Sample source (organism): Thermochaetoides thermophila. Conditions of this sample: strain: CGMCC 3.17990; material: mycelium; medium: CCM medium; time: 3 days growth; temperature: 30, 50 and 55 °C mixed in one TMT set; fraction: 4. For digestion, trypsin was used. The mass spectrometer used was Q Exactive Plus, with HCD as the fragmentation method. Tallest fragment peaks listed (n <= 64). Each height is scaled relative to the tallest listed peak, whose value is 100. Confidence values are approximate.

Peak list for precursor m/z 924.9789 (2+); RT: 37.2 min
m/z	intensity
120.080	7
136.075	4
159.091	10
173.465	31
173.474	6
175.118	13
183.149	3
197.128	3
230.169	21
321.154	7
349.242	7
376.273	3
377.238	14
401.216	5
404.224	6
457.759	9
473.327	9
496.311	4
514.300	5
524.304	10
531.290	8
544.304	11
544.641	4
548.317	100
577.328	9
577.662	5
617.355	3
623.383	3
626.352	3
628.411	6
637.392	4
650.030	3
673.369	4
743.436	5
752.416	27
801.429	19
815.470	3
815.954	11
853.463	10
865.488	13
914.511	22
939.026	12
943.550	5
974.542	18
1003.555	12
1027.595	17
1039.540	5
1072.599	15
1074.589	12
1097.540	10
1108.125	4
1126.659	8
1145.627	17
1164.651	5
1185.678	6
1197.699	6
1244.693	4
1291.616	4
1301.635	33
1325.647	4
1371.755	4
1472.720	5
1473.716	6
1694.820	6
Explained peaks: y1+ +R = 175.118, y4+ +PIY = 548.317, y8+ = 1097.540, y10+ +LD = 1325.647, y11+ +F = 1472.720, b1+ +(+229.16)-F = 377.238, b2+ +F = 524.304, b3+ +L = 637.392, b4+ +D = 752.416, b5+ +T = 853.463, b6+ +W = 1039.540, b8+ +FD = 1301.635, y2-NH3+ = 321.154, y4-NH3+ = 531.290, a1+ = 349.242, a2+ = 496.311, imm. F = 120.080, imm. Y = 136.075, imm. W = 159.091, intact tag = 230.169, y11+ isotope = 1473.716
Assignment: (+229.16)-FFLDTWFDPIYR
Probability correct: 99%
PTMs: a TMT 6/10/11-plex tag on the N-terminus
Calculated mass: 1847.9449 Da
Precursor mass error: -0.9 ppm
Intensity explained: 46%
Backbone bonds with an ion: 8 of 11
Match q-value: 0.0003
Source protein: Alpha-1,2-galactosyltransferase-like protein (CTHT_0007880, G0RZW6)
Order not shown by the fragments: F7-D8, P9-Y11